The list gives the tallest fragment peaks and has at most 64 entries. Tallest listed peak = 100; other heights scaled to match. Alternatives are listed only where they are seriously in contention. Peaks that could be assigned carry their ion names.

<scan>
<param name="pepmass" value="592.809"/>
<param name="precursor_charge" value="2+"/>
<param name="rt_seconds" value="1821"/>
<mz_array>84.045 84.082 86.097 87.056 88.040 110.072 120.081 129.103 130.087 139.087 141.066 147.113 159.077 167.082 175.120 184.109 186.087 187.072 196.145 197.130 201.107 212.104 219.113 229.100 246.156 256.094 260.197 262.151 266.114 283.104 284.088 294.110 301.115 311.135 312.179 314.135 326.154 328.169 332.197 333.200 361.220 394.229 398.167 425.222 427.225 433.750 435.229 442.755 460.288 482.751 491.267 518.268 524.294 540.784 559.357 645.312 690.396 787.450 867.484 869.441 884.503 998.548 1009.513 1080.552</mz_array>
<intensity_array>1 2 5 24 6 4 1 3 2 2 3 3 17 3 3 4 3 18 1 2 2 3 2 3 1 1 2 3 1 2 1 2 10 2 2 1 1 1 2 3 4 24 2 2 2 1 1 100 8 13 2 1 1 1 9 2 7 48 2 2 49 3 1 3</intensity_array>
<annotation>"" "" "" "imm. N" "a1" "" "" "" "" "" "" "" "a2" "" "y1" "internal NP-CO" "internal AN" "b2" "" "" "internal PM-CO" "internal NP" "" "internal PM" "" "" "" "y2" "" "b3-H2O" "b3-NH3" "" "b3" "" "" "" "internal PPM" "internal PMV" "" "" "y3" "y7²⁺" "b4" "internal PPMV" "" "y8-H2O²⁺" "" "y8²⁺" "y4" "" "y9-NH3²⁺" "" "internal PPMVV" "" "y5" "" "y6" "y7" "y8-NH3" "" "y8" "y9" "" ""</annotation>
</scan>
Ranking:
1) DANPPMVVVSR | 99%
PTMs: none
Monoisotopic mass: 1183.6019 Da
Share of listed intensity explained: 82%
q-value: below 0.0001
Source protein: 3'(2'),5'-bisphosphate nucleotidase CysQ (cysQ, A0A6L9JSW5)
Species: Photorhabdus laumondii
Neutral mass: 1183.603 Da

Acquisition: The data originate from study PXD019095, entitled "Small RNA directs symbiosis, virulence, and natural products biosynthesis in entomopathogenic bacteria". The sample was obtained from Photorhabdus laumondii. Protease used: trypsin. The instrument was Q Exactive.